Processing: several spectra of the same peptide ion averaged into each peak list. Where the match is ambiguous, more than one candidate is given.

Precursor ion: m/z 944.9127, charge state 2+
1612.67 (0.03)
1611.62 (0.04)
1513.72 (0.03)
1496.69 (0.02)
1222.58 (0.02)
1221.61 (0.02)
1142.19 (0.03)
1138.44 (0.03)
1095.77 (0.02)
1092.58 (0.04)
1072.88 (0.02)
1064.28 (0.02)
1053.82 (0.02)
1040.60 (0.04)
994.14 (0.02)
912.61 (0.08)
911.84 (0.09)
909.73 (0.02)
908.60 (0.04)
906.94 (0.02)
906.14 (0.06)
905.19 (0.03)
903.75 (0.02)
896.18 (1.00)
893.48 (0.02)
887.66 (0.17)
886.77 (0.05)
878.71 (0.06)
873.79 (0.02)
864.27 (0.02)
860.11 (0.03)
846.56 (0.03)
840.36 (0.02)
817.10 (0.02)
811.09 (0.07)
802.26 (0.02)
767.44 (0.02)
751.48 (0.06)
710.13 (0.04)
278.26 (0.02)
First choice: GISDS(+79.97)KENNINMLDMK (high) or GIS(+79.97)DSKENNINMLDMK (very low)
The fragments leave the site open.
Modifications: phosphorylation on S5
Calculated mass: 1887.8108 Da
Share of listed intensity explained: 67%
Fragment assignments, taking the likeliest candidate: 896.18: precursor-H3PO4²⁺, 911.84: b8, 811.09: y14-H3PO4²⁺, 751.48: y6, 710.13: y12-H3PO4²⁺, 1611.62: b14, 1040.60: b10-H3PO4, 1092.58: y9, 1138.44: b10, 1513.72: b14-H3PO4, 860.11: y14²⁺, 846.56: y7-H2O, 1612.67: b14+i, 1221.61: y10, 893.48: b8-H2O, 278.26: y2, 1496.69: b13, 1222.58: y10+i

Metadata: Taxon: Plasmodium falciparum. Fragmented by CID. Expect fragment mass errors of up to 0.5 m/z.